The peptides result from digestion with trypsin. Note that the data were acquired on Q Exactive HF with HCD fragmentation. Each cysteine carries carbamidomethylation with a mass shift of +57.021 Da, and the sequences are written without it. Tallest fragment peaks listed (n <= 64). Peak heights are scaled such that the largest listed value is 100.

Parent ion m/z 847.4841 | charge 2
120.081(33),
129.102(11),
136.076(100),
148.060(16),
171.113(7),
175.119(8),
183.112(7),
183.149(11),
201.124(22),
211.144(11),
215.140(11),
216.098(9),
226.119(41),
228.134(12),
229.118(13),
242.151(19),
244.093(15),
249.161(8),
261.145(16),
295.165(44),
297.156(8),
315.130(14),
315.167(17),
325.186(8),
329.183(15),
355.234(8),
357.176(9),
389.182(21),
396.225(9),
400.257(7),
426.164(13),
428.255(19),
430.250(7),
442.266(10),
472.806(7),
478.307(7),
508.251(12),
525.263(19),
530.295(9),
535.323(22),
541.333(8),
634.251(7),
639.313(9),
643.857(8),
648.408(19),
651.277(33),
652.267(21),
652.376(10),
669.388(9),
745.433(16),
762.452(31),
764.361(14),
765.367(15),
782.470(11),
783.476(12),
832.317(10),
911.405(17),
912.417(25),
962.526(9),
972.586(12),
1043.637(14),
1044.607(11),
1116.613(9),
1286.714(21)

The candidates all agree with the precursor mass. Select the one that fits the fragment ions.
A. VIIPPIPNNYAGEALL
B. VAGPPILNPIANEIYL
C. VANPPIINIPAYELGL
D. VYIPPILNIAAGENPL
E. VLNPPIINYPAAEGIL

B

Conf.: confident
Ions assigned: 136.076 is Imm-Y, 171.113 is b2, 226.119 is int. AGP, 228.134 is b3, 295.165 is y2, 315.130 is int. ANE, 325.186 is b4, 357.176 is int. NEI, 396.225 is int. NPIA, 525.263 is int. PIANE, 535.323 is b6, 648.408 is b7, 762.452 is b8, 972.586 is b10, 1286.714 is b13